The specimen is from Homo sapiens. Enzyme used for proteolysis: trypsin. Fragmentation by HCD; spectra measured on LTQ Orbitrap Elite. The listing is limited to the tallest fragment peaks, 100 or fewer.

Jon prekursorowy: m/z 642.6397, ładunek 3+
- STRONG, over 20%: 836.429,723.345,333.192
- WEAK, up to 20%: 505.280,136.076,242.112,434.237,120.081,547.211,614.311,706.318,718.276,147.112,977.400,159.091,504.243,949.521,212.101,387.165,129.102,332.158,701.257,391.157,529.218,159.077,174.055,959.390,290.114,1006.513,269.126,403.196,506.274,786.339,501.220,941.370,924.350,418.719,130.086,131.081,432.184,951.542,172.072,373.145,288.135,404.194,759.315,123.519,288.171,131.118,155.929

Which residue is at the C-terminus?
K, lysine.

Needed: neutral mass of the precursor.
The value is 1924.897 Da, the product of (m/z − 1.00728) and 3.

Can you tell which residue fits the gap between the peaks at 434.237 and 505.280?
The spacing of 71.043 matches alanine (A), whose residue mass is 71.037.

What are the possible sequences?
ASTPNGYDNGIIW(+31.99)ATWK, 90%

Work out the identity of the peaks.
129.10 [y1-H2O]; 130.09 [y1-NH3]; 131.08 [a2]; 136.08 [imm. Y]; 147.11 [y1]; 159.08 [b2]; 159.09 [imm. W]; 172.07 [internal NG]; 212.10 [internal PN]; 242.11 [b3-H2O]; 269.13 [internal PNG]; 288.14 [internal TW]; 290.11 [internal W(+31.99)A]; 332.16 [internal IW(+31.99)]; 333.19 [y2]; 403.20 [internal IW(+31.99)A]; 418.72 [y6++]; 434.24 [y3]; 504.24 [internal IW(+31.99)AT]; 505.28 [y4]; 547.21 [internal PNGYD]; 706.32 [y5-NH3]; 723.35 [y5]; 836.43 [y6]; 949.52 [y7]; 959.39 [b10-H2O]; 977.40 [b10]

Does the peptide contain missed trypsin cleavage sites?
No, none.

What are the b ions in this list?
b2 and b10.

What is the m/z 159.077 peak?
That's b2 at m/z 159.077, in other words the first 2 residues (AS), charge 1+.

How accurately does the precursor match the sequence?
Compared with the calculated m/z (642.6391), the error amounts to +0.9 ppm.